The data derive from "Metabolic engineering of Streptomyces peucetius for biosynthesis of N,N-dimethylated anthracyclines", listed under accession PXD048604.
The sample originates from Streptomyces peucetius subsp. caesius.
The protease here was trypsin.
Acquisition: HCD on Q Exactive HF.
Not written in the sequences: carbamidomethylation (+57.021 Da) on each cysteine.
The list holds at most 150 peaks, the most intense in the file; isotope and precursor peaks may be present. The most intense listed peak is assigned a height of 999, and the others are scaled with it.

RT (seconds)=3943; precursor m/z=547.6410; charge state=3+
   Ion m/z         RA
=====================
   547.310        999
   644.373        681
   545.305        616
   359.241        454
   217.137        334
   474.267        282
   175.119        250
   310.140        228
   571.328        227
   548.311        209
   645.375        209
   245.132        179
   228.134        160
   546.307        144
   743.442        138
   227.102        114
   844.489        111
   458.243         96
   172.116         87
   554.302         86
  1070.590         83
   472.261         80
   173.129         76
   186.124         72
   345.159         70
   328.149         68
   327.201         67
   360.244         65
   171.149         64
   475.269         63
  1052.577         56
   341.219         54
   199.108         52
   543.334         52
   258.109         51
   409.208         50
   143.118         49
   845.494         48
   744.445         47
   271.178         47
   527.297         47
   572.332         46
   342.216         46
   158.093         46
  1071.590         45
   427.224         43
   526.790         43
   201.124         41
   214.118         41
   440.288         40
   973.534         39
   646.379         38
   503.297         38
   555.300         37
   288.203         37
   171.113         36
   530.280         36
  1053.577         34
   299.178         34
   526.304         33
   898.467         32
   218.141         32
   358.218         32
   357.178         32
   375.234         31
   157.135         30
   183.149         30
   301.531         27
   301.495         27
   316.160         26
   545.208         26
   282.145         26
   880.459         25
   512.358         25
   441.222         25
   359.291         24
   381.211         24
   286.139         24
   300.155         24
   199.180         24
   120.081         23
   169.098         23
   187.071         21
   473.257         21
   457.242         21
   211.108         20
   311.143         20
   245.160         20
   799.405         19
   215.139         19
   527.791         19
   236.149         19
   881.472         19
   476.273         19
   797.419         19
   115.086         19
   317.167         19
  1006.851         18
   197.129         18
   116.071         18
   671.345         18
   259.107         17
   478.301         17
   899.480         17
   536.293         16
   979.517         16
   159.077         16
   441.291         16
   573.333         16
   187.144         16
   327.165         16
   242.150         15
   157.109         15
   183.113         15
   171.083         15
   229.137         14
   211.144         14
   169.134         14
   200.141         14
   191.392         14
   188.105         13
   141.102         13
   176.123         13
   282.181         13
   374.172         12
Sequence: MLINVPETVVADALR [99%]
Modified residues: none
Calculated monoisotopic mass: 1639.8967 Da
Mass error: +2.7 ppm
Bond coverage: 13 of 14
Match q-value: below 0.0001
Protein match: Dihydroxyacetone kinase subunit DhaK (dhaK, A0ABY6I3V5)
Position in protein: 3-17
Ion assignments: 143.118 [int. VA-CO], 157.109 [y1-H2O], 158.093 [y1-NH3], 159.077 [int. AD-CO], 169.134 [int. VP-CO], 171.113 [int. VA], 173.129 [int. TV-CO], 175.119 [y1], 176.123 [y1 13C], 183.113 [int. TV-H2O], 186.124 [int. NV-CO], 187.071 [int. AD], 197.129 [int. VP], 199.108 [int. PE-CO], 200.141 [int. IN-CO], 201.124 [int. TV], 214.118 [int. NV], 217.137 [a2], 218.141 [a2 13C], 227.102 [int. PE], 228.134 [int. IN], 229.137 [int. IN 13C], 245.132 [b2], 258.109 [int. ADA], 271.178 [y2-NH3], 286.139 [int. VAD], 288.203 [y2], 300.155 [int. DAL], 310.140 [int. PET-H2O], 311.143 [int. PET-H2O 13C], 327.201 [int. INV], 328.149 [int. PET], 341.219 [int. LIN], 342.216 [y3-NH3], 357.178 [int. VADA], 358.218 [b3], 359.241 [y3], 360.244 [y3 13C], 440.288 [int. LINV], 441.291 [int. LINV 13C], 457.242 [y4-NH3], 472.261 [b4], 474.267 [y4], 475.269 [y4 13C], 476.273 [y4 13C2], 526.790 [y10-H2O²⁺], 527.297 [y5-H2O], 543.334 [a5], 545.305 [y5], 546.307 [y5 13C], 554.302 [b5-NH3], 571.328 [b5], 572.332 [b5 13C], 573.333 [b5 13C2], 644.373 [y6], 645.375 [y6 13C], 646.379 [y6 13C2], 743.442 [y7], 744.445 [y7 13C], 797.419 [b7], 844.489 [y8], 845.494 [y8 13C], 880.459 [b8-H2O], 898.467 [b8], 973.534 [y9], 1052.577 [y10-H2O], 1053.577 [y10-H2O 13C], 1070.590 [y10], 1071.590 [y10 13C]